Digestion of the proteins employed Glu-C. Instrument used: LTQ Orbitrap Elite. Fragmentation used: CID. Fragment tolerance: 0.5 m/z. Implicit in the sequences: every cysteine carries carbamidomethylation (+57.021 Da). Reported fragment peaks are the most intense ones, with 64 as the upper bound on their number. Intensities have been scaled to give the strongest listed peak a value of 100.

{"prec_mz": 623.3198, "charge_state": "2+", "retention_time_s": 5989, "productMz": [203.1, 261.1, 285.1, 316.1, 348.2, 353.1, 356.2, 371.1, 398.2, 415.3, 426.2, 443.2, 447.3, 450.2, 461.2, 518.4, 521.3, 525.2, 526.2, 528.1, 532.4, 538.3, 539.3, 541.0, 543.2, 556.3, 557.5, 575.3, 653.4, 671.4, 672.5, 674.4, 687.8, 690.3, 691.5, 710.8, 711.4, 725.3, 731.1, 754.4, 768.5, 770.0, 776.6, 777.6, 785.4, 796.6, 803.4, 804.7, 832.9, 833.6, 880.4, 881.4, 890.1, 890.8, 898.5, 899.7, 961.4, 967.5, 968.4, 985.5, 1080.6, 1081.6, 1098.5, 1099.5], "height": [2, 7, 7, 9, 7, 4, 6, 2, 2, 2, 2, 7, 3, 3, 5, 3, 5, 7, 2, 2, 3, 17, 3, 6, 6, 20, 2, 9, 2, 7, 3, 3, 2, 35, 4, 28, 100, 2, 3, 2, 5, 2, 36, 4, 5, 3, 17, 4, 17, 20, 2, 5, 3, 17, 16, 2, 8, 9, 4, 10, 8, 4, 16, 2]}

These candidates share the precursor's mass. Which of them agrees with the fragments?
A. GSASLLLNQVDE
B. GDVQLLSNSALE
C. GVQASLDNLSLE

The answer is GVQASLDNLSLE, option C. Matched fragment ions of the b and y series: 1 for A, 3 for B and 17 for C.

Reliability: 0.99
Fragment matches: 261.1 -> y2, 285.1 -> b3, 348.2 -> y3, 356.2 -> b4, 415.3 -> a5, 426.2 -> b5-NH3, 461.2 -> y4, 538.3 -> b6-H2O, 556.3 -> b6, 557.5 -> b6 iso1, 575.3 -> y5, 671.4 -> b7, 690.3 -> y6, 691.5 -> y6 iso1, 803.4 -> y7, 881.4 -> b9-NH3, 898.5 -> b9, 899.7 -> b9 iso1, 961.4 -> y9, 967.5 -> b10-H2O, 985.5 -> b10, 1080.6 -> b11-H2O, 1098.5 -> b11, 1099.5 -> b11 iso1